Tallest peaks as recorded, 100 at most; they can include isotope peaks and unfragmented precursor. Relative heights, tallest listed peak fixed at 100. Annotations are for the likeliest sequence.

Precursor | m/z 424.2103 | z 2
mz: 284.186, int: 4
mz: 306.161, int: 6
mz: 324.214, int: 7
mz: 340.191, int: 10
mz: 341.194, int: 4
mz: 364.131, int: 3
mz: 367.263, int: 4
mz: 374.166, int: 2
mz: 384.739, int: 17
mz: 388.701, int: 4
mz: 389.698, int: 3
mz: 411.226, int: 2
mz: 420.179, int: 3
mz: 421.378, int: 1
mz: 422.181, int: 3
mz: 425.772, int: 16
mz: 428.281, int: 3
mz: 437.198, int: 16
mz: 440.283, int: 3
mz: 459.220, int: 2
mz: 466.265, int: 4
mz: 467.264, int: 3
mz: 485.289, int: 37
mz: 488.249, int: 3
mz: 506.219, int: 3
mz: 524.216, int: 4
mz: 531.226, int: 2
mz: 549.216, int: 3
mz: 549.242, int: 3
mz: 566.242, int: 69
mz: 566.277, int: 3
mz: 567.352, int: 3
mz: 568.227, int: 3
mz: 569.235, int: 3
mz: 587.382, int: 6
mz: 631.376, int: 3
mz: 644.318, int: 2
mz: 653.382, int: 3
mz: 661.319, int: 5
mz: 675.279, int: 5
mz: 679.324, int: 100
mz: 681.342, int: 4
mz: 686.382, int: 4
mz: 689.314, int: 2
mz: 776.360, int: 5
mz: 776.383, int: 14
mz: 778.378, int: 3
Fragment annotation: 306.161 y2, 437.198 y3, 566.242 y4, 679.324 y5, 776.383 y6, 388.701 y6++, 411.226 b4, 420.179 y3-NH3, 549.216 y4-NH3, 661.319 y5-H2O
Best candidate: APLEMMR (99%)
Mods: none | Error: -3.7 ppm | Bonds covered: 5 of 6 | Source protein: Rhodanese-related sulfurtransferase (CCNA_02956, A0A0H3CBY0) | Taxon: Caulobacter vibrioides | Order not fixed by the main ion series: M6-R7

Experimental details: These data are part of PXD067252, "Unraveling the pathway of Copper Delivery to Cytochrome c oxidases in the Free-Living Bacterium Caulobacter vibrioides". The analysed material came from Caulobacter vibrioides NA1000. The digest was prepared with trypsin. Instrument of acquisition: timsTOF Pro.